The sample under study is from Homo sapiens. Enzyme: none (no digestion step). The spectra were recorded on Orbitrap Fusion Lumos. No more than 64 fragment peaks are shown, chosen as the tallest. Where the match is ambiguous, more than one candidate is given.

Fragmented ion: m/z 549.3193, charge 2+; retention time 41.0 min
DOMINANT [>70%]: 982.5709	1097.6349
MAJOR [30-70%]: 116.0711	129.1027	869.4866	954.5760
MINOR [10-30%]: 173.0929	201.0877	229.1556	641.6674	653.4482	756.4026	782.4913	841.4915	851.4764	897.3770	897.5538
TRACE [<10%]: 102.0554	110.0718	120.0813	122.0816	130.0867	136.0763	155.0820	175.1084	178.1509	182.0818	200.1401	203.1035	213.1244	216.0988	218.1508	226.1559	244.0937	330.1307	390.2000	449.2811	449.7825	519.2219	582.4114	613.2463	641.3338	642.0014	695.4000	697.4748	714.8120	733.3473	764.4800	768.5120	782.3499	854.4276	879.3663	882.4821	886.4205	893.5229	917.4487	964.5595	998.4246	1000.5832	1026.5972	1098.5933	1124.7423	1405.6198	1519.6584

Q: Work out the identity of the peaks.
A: 116.0711 -> y1 +P, 229.1556 -> y2 +L, 697.4748 -> y6, 768.5120 -> y7 +A, 897.5538 -> y8 +E, 449.2811 -> y8++, 1026.5972 -> y9 +E, 201.0877 -> b2 +AE, 330.1307 -> b3 +E, 756.4026 -> b7, 869.4866 -> b8 +L, 982.5709 -> b9 +L, 851.4764 -> b8-H2O, 964.5595 -> b9-H2O, 173.0929 -> a2, 841.4915 -> a8, 954.5760 -> a9, 1097.6349 -> parent, 102.0554 -> E immonium

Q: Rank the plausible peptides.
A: AEEAARKLLP (confident, 99%)

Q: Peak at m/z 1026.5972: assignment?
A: m/z 1026.5972 is y9: the last 9 residues (EEAARKLLP), charge 1+.